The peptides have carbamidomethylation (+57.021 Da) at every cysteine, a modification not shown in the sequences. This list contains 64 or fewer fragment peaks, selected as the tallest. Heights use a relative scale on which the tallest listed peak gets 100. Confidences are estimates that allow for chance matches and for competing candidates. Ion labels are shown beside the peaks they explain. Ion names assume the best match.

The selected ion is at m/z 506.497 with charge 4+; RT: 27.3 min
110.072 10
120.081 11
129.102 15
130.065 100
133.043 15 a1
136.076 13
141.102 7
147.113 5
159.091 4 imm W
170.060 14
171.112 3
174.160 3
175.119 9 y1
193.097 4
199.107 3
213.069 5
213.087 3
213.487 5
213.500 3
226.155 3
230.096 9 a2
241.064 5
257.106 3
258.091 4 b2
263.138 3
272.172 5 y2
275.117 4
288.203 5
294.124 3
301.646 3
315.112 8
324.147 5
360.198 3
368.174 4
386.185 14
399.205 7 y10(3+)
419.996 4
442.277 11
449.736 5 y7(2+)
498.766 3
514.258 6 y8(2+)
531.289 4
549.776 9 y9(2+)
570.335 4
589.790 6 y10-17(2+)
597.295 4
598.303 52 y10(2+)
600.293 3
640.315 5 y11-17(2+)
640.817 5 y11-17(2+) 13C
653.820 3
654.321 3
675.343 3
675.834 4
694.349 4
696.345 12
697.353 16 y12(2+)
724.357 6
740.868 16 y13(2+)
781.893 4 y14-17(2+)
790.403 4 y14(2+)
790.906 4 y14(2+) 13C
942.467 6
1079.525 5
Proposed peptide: CPWVSPTPAENCPVRPR
How sure: 99%
Modified residues: only the fixed ones | Chemical formula: C87H135N27O25S2 | Monoisotopic mass: 2021.9564 Da | Bonds covered: 10 of 16 | Order taken from the database: C1-P2, P6-T7, N11-R15

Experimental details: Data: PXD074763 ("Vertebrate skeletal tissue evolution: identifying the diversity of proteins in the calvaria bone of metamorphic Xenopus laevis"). The biological source of the sample is Xenopus laevis. The sample: material: calvaria bone (frontoparietal); time: stage NF60 (metamorphic tadpole). Protein cleavage by trypsin. Tandem mass spectra were obtained on Q Exactive HF-X by means of HCD fragmentation.